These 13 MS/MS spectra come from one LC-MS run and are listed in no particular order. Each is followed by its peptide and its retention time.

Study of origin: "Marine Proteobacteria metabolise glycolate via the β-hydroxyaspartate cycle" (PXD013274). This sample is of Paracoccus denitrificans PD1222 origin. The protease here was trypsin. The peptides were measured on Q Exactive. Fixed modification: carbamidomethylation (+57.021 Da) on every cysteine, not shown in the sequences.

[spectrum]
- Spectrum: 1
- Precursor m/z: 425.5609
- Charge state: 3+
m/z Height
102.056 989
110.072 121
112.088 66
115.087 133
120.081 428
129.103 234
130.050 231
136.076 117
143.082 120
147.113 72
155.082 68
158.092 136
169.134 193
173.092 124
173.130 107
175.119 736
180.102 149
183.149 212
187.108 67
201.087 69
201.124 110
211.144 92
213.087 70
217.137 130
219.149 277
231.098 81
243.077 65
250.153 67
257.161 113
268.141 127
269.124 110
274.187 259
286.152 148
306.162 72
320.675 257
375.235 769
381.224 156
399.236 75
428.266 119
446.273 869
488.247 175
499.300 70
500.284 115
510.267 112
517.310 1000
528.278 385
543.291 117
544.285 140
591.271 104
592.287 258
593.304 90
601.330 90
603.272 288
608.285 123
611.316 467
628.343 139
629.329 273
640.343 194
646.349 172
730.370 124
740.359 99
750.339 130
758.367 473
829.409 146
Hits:
1. ERIETEAATVR - 99%
Annotation: 175.119 y1 | 274.187 y2 | 375.235 y3 | 446.273 y4 | 517.310 y5 | 646.349 y6 | 286.152 b2 | 399.236 b3 | 528.278 b4 | 629.329 b5 | 758.367 b6 | 829.409 b7 | 158.092 y1-NH3 | 257.161 y2-NH3 | 428.266 y4-H2O | 499.300 y5-H2O | 500.284 y5-NH3 | 250.153 y5-H2O++ | 628.343 y6-H2O | 730.370 y7-NH3 | 268.141 b2-H2O | 269.124 b2-NH3 | 381.224 b3-H2O | 510.267 b4-H2O | 611.316 b5-H2O | 306.162 b5-H2O++ | 740.359 b6-H2O | 102.056 a1 | 601.330 a5 | 115.087 internal-AA-CO | 143.082 internal-AA | 155.082 internal-AT-H2O | 173.092 internal-AT | 173.130 internal-TV-CO | 201.087 internal-EA | 201.124 internal-TV | 213.087 internal-ET-H2O | 231.098 internal-ET | 112.088 imm R-NH3
Elution time: 18.5 minutes

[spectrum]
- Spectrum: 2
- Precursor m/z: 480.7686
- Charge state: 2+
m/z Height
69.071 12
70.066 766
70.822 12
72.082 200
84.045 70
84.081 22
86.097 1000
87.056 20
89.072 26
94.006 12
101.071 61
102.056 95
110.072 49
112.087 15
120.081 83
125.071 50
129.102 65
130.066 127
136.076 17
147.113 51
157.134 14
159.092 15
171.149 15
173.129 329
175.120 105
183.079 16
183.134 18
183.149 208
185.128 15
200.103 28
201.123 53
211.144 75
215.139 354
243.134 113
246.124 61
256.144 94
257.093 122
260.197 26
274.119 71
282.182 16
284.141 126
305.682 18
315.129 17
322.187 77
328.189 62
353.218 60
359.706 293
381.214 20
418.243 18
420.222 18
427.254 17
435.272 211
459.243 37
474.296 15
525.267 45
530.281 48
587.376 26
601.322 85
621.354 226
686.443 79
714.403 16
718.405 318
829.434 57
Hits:
1. LEPWLFR - 99%
Annotation: 175.120 y1 | 322.187 y2 | 435.272 y3 | 621.354 y4 | 718.405 y5 | 359.706 y5++ | 243.134 b2 | 418.243 y3-NH3 | 829.434 y6-H2O | 215.139 a2 | 256.144 internal-PW-CO | 284.141 internal-PW | 70.066 imm P | 84.045 imm E-H2O | 86.097 imm L/I | 102.056 imm E | 112.087 imm R-NH3 | 120.081 imm F | 159.092 imm W
Elution time: 85.2 minutes

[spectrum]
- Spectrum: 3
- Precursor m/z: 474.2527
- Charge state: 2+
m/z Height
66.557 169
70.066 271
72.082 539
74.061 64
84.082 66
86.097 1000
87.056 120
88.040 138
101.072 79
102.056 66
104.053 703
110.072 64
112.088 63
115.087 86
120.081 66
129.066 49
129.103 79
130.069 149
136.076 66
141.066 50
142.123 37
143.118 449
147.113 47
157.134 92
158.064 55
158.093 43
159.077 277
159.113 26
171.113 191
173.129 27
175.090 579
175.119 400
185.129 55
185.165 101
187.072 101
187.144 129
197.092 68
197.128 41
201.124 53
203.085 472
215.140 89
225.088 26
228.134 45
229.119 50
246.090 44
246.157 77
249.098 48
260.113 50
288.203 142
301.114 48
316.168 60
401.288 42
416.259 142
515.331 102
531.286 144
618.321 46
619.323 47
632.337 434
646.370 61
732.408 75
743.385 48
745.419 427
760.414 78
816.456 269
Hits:
1. MALTDQLR - 99%
Annotation: 175.119 y1 | 288.203 y2 | 416.259 y3 | 531.286 y4 | 632.337 y5 | 745.419 y6 | 816.456 y7 | 203.085 b2 | 316.168 b3 | 158.093 y1-NH3 | 175.090 a2 | 157.134 internal-AL-CO | 185.129 internal-AL | 187.144 internal-LT-CO | 197.128 internal-LT-H2O | 215.140 internal-LT | 74.061 imm T | 86.097 imm L/I | 88.040 imm D | 101.072 imm Q | 104.053 imm M | 112.088 imm R-NH3
Elution time: 43.7 minutes

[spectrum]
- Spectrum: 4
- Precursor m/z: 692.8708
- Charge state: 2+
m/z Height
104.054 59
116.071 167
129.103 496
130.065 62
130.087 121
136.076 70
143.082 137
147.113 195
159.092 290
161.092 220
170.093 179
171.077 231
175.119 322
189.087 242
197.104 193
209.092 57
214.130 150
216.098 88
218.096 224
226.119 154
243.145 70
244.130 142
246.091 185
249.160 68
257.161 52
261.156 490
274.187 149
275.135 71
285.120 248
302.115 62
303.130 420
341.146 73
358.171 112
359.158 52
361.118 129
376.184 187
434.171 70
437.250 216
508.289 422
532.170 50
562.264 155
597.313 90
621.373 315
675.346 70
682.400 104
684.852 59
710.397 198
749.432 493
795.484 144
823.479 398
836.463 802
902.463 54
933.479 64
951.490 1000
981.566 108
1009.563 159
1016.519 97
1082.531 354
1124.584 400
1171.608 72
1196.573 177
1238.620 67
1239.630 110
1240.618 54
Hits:
1. GRPTANLLWDNK - 99%
Annotation: 147.113 y1 | 261.156 y2 | 376.184 y3 | 562.264 y4 | 675.346 y5 | 902.463 y7 | 1171.608 y10 | 214.130 b2 | 597.313 b6 | 710.397 b7 | 823.479 b8 | 1009.563 b9 | 1124.584 b10 | 1238.620 b11 | 129.103 y1-H2O | 130.087 y1-NH3 | 243.145 y2-H2O | 244.130 y2-NH3 | 358.171 y3-H2O | 359.158 y3-NH3 | 197.104 b2-NH3 | 682.400 a7 | 795.484 a8 | 981.566 a9 | 159.092 imm W
Looks chimeric with: STNMDSGAIAYVR/2 at m/z 692.83, with 175.119 y1 | 189.087 b2 | 274.187 y2 | 303.130 b3 | 434.171 b4 | 437.250 y3 | 508.289 y4 | 621.373 y5 | 749.432 y7 | 836.463 y8 | 951.490 y9 | 1082.531 y10 | 1196.573 y11
Elution time: 46.6 minutes

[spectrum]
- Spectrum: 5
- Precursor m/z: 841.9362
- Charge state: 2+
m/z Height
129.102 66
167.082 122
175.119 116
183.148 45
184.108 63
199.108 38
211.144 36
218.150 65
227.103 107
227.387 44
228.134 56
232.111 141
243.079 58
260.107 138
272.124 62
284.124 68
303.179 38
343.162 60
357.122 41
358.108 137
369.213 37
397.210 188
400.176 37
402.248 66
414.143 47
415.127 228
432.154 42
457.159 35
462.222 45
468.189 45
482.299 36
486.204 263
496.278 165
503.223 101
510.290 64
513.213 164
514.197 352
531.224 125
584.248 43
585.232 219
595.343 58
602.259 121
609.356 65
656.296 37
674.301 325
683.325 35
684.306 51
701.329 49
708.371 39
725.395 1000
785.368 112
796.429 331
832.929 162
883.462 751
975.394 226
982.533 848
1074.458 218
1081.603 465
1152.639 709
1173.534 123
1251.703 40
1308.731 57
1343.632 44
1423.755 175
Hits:
1. QMDGVAVVSAPPEVQR - 90%
Annotation: 175.119 y1 | 303.179 y2 | 402.248 y3 | 725.395 y6 | 796.429 y7 | 883.462 y8 | 982.533 y9 | 1081.603 y10 | 1152.639 y11 | 1251.703 y12 | 1308.731 y13 | 1423.755 y14 | 260.107 b2 | 432.154 b4 | 531.224 b5 | 602.259 b6 | 701.329 b7 | 708.371 y6-NH3 | 243.079 b2-NH3 | 357.122 b3-H2O | 358.108 b3-NH3 | 414.143 b4-H2O | 415.127 b4-NH3 | 513.213 b5-H2O | 514.197 b5-NH3 | 584.248 b6-H2O | 585.232 b6-NH3 | 683.325 b7-H2O | 684.306 b7-NH3 | 232.111 a2 | 832.929 precursor-H2O++ | 199.108 internal-PE-CO | 227.103 internal-PE | 228.134 internal-VQ | 272.124 internal-DGV | 343.162 internal-DGVA
Looks chimeric with: IPEGLVVGEDPDEDAK/2 at m/z 841.91, with 211.144 b2 | 218.150 y2 | 397.210 b4 | 462.222 y4 | 510.290 b5 | 674.301 y6 | 975.394 y9 | 1074.458 y10 | 1173.534 y11 | 1343.632 y13
Elution time: 56.7 minutes

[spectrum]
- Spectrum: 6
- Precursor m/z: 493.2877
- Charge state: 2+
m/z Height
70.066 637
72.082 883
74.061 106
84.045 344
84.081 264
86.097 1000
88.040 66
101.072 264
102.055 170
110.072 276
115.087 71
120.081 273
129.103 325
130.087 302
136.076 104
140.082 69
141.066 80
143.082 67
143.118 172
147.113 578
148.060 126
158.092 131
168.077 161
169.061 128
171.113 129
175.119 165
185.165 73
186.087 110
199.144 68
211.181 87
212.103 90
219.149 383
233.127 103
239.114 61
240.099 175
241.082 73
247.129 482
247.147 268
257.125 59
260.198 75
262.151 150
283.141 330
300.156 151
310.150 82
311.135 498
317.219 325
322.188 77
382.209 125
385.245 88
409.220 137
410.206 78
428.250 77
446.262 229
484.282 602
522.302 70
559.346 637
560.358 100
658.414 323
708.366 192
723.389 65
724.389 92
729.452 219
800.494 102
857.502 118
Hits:
1. QGAAVIEGIK - 99%
Annotation: 147.113 y1 | 260.198 y2 | 317.219 y3 | 446.262 y4 | 559.346 y5 | 658.414 y6 | 729.452 y7 | 800.494 y8 | 857.502 y9 | 186.087 b2 | 257.125 b3 | 129.103 y1-H2O | 130.087 y1-NH3 | 428.250 y4-H2O | 168.077 b2-H2O | 169.061 b2-NH3 | 239.114 b3-H2O | 240.099 b3-NH3 | 310.150 b4-H2O | 311.135 b4-NH3 | 409.220 b5-H2O | 410.206 b5-NH3 | 522.302 b6-H2O | 708.366 b8-H2O | 101.072 a1 | 158.092 a2 | 484.282 precursor-H2O++ | 115.087 internal-AA-CO | 143.082 internal-AA | 143.118 internal-AV-CO | 171.113 internal-AV | 300.156 internal-IEG | 72.082 imm V | 84.045 imm E-H2O | 84.081 imm K-NH3 | 86.097 imm L/I | 102.055 imm E
Elution time: 37.6 minutes

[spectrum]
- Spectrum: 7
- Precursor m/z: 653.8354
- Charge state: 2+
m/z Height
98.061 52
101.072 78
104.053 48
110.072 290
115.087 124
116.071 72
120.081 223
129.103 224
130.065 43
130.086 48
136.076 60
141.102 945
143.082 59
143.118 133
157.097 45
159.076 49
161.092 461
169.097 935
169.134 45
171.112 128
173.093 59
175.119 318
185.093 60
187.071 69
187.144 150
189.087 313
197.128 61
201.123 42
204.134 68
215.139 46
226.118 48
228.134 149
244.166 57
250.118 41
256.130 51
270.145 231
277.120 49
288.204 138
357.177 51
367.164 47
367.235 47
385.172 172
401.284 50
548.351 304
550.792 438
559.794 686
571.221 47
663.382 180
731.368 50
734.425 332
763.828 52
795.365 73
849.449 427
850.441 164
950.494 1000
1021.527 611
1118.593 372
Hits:
1. TSPATDADFLLR - 99%
Annotation: 175.119 y1 | 288.204 y2 | 401.284 y3 | 548.351 y4 | 663.382 y5 | 734.425 y6 | 849.449 y7 | 950.494 y8 | 1021.527 y9 | 1118.593 y10 | 559.794 y10++ | 189.087 b2 | 357.177 b4 | 550.792 y10-H2O++ | 161.092 a2 | 141.102 internal-PA-CO | 157.097 internal-SP-CO | 159.076 internal-DA-CO | 169.097 internal-PA | 173.093 internal-AT | 185.093 internal-SP | 187.071 internal-DA | 256.130 internal-SPA | 270.145 internal-PAT | 385.172 internal-PATD | 120.081 imm F
Elution time: 72.0 minutes

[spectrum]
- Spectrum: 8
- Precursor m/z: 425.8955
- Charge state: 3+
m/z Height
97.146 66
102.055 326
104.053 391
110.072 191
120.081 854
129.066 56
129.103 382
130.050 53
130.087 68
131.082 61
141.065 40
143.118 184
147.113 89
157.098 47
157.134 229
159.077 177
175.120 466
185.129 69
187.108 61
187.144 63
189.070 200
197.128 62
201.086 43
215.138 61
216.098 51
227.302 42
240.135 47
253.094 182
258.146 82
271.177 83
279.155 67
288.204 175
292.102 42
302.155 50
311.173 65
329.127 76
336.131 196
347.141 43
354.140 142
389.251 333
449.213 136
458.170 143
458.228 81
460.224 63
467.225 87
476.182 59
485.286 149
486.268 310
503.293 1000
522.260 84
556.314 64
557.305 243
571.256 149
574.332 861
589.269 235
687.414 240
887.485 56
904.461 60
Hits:
1. MGLSAELANTLR - 99%
Annotation: 175.120 y1 | 288.204 y2 | 389.251 y3 | 503.293 y4 | 574.332 y5 | 687.414 y6 | 887.485 y8 | 189.070 b2 | 302.155 b3 | 460.224 b5 | 589.269 b6 | 271.177 y2-NH3 | 485.286 y4-H2O | 486.268 y4-NH3 | 556.314 y5-H2O | 557.305 y5-NH3 | 279.155 y5-NH3++ | 571.256 b6-H2O | 131.082 internal-SA-CO | 141.065 internal-SA-H2O | 157.134 internal-LA-CO | 159.077 internal-SA | 185.129 internal-LA | 187.144 internal-TL-CO | 197.128 internal-TL-H2O | 201.086 internal-AE | 215.138 internal-TL | 216.098 internal-NT | 240.135 internal-GLS-H2O | 258.146 internal-GLS | 102.055 imm E | 104.053 imm M
Elution time: 76.5 minutes

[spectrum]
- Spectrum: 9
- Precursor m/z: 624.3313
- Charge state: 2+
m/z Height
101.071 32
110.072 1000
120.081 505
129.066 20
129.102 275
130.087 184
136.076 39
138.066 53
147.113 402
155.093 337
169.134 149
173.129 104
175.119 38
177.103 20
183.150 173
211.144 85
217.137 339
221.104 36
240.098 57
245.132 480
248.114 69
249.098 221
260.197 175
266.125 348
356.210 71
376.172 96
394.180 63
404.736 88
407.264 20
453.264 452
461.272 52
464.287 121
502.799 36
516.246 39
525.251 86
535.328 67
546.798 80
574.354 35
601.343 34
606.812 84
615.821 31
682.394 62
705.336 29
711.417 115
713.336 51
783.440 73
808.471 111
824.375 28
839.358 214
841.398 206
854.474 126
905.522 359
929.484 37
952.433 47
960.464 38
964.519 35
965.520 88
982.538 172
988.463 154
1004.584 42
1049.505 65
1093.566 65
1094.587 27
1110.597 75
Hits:
1. HQQATFAGFIK - 99%
Annotation: 147.113 y1 | 260.197 y2 | 407.264 y3 | 464.287 y4 | 535.328 y5 | 682.394 y6 | 783.440 y7 | 854.474 y8 | 982.538 y9 | 1110.597 y10 | 266.125 b2 | 394.180 b3 | 713.336 b6 | 841.398 b8 | 988.463 b9 | 129.102 y1-H2O | 130.087 y1-NH3 | 964.519 y9-H2O | 965.520 y9-NH3 | 1093.566 y10-NH3 | 546.798 y10-H2O++ | 248.114 b2-H2O | 249.098 b2-NH3 | 376.172 b3-H2O | 824.375 b8-NH3 | 960.464 a9 | 615.821 precursor-NH3++ | 129.066 internal-AG | 101.071 imm Q | 110.072 imm H | 120.081 imm F
Looks chimeric with: IMVPPHIGVGTK/2 at m/z 624.86, with 245.132 b2 | 461.272 y5 | 574.354 y6 | 711.417 y7 | 808.471 y8 | 905.522 y9 | 1004.584 y10
Elution time: 51.6 minutes

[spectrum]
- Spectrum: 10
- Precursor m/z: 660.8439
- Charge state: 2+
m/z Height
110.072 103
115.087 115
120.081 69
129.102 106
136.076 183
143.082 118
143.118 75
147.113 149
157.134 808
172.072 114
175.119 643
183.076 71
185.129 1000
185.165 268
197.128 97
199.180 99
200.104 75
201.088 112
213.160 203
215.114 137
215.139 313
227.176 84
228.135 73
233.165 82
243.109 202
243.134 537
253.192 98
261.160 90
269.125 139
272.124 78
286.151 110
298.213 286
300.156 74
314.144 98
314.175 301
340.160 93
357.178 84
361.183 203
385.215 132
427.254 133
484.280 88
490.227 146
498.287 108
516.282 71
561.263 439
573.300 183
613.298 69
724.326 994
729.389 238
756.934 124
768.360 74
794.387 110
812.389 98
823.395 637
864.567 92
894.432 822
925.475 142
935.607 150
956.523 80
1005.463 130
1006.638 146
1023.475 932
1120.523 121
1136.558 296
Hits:
1. ALIEAVYAEADR - 99%
Annotation: 175.119 y1 | 361.183 y3 | 490.227 y4 | 561.263 y5 | 724.326 y6 | 823.395 y7 | 894.432 y8 | 1023.475 y9 | 1136.558 y10 | 185.129 b2 | 298.213 b3 | 427.254 b4 | 498.287 b5 | 1005.463 y9-H2O | 157.134 a2 | 183.076 internal-EA-H2O | 199.180 internal-LI-CO | 201.088 internal-EA | 215.139 internal-IE-CO | 227.176 internal-LI | 243.134 internal-IE | 272.124 internal-AEA | 300.156 internal-EAV | 136.076 imm Y
Looks chimeric with: GGGAAAAAVHLIALK/2 at m/z 660.39, with 147.113 y1 | 172.072 b3 | 243.109 b4 | 314.144 b5 | 864.567 y8 | 935.607 y9 | 1006.638 y10
Elution time: 68.2 minutes

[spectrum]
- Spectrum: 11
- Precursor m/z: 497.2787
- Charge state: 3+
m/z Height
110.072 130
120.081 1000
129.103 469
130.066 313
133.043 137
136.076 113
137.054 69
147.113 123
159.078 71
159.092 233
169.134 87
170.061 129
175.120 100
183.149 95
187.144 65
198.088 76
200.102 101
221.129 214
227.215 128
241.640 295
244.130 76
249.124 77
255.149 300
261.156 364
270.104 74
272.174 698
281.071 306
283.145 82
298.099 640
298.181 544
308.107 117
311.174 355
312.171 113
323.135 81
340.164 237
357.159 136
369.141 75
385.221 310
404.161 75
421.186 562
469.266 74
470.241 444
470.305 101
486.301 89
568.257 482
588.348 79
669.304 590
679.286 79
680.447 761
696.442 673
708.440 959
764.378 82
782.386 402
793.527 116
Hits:
1. LRDLPILTFCNK - 99%
Annotation: 147.113 y1 | 261.156 y2 | 421.186 y3 | 568.257 y4 | 669.304 y5 | 782.386 y6 | 385.221 b3 | 298.181 b5++ | 708.440 b6 | 129.103 y1-H2O | 244.130 y2-NH3 | 404.161 y3-NH3 | 764.378 y6-H2O | 680.447 a6 | 120.081 imm F | 133.043 imm C(cam)
Elution time: 79.9 minutes

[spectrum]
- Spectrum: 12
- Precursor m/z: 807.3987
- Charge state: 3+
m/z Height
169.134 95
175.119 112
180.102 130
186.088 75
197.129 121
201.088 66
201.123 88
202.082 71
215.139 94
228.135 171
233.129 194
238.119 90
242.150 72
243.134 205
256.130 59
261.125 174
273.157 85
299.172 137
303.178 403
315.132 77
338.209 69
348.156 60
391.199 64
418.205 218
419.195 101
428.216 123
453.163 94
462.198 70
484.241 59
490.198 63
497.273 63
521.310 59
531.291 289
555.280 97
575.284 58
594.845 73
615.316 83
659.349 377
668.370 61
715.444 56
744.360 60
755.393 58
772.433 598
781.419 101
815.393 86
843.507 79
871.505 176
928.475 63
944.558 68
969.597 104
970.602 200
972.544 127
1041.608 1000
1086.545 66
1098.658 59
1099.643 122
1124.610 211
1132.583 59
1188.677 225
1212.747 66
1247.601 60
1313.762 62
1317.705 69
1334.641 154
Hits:
1. GTPYPVSAEAISDCTVLQIDGAR - 99%
Annotation: 175.119 y1 | 303.178 y3 | 418.205 y4 | 531.291 y5 | 659.349 y6 | 772.433 y7 | 871.505 y8 | 972.544 y9 | 1132.583 y10 | 1247.601 y11 | 1334.641 y12 | 256.130 b3 | 419.195 b4 | 615.316 b6 | 1086.545 b11 | 815.393 y15-H2O++ | 238.119 b3-H2O | 228.135 a3 | 391.199 a4 | 484.241 internal-PVSAE | 555.280 internal-PVSAEA
Elution time: 91.5 minutes

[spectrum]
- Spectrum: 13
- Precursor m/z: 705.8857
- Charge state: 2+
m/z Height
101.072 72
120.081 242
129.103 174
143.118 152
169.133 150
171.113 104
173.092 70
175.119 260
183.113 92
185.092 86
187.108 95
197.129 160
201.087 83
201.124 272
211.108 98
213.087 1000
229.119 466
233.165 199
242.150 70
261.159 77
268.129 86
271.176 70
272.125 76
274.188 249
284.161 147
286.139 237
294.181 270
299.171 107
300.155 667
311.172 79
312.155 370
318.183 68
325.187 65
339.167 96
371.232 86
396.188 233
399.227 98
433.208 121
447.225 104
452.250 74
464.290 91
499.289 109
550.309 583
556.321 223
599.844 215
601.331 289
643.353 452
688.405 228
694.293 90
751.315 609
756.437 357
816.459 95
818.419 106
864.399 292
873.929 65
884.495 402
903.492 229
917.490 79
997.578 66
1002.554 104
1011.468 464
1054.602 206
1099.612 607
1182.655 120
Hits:
1. EVGAGLQISPNAVR - 99%
Annotation: 175.119 y1 | 274.188 y2 | 556.321 y5 | 643.353 y6 | 756.437 y7 | 884.495 y8 | 997.578 y9 | 499.289 y9++ | 1054.602 y10 | 1182.655 y12 | 229.119 b2 | 286.139 b3 | 211.108 b2-H2O | 268.129 b3-H2O | 339.167 b4-H2O | 396.188 b5-H2O | 201.124 a2 | 242.150 internal-AGL | 299.171 internal-GLQ | 101.072 imm Q
Elution time: 56.0 minutes